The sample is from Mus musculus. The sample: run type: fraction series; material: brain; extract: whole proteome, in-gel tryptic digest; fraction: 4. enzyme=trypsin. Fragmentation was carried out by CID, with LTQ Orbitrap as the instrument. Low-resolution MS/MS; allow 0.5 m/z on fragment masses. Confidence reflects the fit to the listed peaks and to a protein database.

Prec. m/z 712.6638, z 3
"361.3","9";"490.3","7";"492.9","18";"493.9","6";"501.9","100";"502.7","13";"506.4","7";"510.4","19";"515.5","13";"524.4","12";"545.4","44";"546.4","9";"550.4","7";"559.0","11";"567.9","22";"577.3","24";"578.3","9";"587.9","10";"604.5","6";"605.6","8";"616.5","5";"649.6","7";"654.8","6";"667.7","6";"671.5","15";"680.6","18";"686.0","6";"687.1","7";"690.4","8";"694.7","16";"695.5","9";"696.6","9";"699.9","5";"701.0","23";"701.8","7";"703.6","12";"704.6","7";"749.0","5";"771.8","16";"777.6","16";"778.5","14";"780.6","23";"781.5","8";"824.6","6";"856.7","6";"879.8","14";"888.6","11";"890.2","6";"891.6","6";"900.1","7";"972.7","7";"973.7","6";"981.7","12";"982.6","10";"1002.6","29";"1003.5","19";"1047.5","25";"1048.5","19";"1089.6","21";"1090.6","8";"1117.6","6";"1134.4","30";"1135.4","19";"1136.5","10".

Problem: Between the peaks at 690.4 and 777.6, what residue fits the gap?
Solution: The spacing of 87.2 matches serine (S), whose residue mass is 87.0.

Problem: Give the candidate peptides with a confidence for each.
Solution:
* SSYSSQHGGGVSPQSLSEWR - near certain

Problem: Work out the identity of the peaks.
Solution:
- y2, 361.3
- y3, 490.3
- y4, 577.3
- y5, 690.4
- y6, 777.6
- y8, 1002.6
- y8^2+, 501.9
- y9, 1089.6
- y9^2+, 545.4
- y14^2+, 749.0
- y16^2+, 856.7
- y17^2+, 900.1
- b11, 1047.5
- b11^2+, 524.4
- b12, 1134.4
- b12^2+, 567.9
- b13^2+, 616.5
- b16^2+, 780.6
- b18^2+, 888.6
- b11-H2O^2+, 515.5
- b12-NH3, 1117.6
- b12-H2O^2+, 559.0
- b14-H2O^2+ or y13-H2O^2+, 671.5
- y13^2+ or b14^2+, 680.6
- y18^2+ or b19^2+, 981.7
- y4 isotope, 578.3
- y8 isotope, 1003.5
- b11 isotope, 1048.5
- y9 isotope, 1090.6
- b12 isotope, 1135.4

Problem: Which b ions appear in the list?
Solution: b11, b12, b13, b16 and b18.

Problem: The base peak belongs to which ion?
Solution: You are looking at y8^2+ at m/z 501.9, which corresponds to the last 8 residues (PQSLSEWR), charge 2+.

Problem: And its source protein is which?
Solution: Membrane-associated phosphatidylinositol transfer protein 1 (Pitpnm1, O35954), residues 315 to 334.

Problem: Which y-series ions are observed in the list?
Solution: y2, y3, y4, y5, y6, y8, y9, y14, y16 and y17.